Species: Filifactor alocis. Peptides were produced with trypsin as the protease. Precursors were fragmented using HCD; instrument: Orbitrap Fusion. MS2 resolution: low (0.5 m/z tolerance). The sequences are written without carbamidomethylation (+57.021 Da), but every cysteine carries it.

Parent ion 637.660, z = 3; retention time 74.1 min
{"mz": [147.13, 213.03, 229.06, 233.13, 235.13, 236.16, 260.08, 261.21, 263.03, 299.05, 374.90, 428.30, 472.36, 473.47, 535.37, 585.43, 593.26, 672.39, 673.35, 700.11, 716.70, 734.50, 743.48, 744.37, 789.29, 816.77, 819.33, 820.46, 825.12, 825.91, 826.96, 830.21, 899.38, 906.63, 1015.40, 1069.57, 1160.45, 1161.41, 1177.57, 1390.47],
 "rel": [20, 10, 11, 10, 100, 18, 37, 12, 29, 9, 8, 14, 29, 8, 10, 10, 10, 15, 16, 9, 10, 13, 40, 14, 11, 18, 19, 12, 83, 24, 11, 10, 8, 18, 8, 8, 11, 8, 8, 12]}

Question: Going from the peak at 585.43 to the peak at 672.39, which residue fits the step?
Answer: A residue mass of 87.03, that of serine (S), matches the observed gap of 86.96.

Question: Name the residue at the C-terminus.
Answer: K (lysine).

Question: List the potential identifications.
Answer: VYYSNGGTHIFSLPDLK (99%)

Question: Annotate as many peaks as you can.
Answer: 147.13 (y1); 260.08 (y2); 472.36 (y4); 585.43 (y5); 672.39 (y6); 819.33 (y7); 1069.57 (y9); 535.37 (y9(2+)); 700.11 (y13(2+)); 743.48 (y14(2+)); 825.12 (y15(2+)); 906.63 (y16(2+)); 263.03 (b2); 734.50 (y14-H2O(2+)); 235.13 (a2); 473.47 (y4+i); 820.46 (y7+i)

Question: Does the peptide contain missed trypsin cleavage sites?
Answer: None.

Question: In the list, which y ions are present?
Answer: y1, y2, y4, y5, y6, y7, y9, y13, y14, y15 and y16.